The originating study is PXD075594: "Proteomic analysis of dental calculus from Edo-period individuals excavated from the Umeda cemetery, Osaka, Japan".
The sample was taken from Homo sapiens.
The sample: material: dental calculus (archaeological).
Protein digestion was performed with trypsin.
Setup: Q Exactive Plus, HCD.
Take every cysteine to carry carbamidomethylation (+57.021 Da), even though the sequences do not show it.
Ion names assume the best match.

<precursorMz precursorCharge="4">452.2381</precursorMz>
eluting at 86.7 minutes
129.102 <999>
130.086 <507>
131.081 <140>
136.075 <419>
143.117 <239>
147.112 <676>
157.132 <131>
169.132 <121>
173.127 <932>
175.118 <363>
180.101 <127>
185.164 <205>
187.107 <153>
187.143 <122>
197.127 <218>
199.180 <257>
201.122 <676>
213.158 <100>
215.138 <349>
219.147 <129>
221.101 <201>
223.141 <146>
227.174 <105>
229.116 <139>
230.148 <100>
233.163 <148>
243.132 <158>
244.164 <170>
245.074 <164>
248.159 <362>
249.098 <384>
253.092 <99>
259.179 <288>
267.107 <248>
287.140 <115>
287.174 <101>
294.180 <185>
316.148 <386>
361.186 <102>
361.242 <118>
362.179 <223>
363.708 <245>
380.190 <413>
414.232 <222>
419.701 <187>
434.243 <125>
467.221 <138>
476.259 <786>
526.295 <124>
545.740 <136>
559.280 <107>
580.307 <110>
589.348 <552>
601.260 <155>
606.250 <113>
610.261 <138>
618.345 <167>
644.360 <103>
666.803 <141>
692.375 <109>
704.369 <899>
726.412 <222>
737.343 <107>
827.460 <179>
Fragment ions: 147.11: y1, 248.16: y2, 361.24: y3, 589.35: y5, 726.41: y6, 363.71: y6++, 827.46: y7, 414.23: y7++, 243.13: b2, 380.19: b3, 737.34: b6, 666.80: b11++, 129.10: y1-H2O, 130.09: y1-NH3, 230.15: y2-H2O, 526.30: y9-H2O++, 362.18: b3-H2O, 215.14: a2, 467.22: internal-LTHD
Suggested sequence: LQ[Deamidated]HLEN[Deamidated]ELTHDIITK - almost certain
Mods: deamidation on Q2 and deamidation on N6; Molecular formula: C79H128N20O28; Monoisotopic mass: 1804.9207 Da; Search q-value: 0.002; Residues whose order the peaks leave open: L1-Q2, L4-N6, E7-L8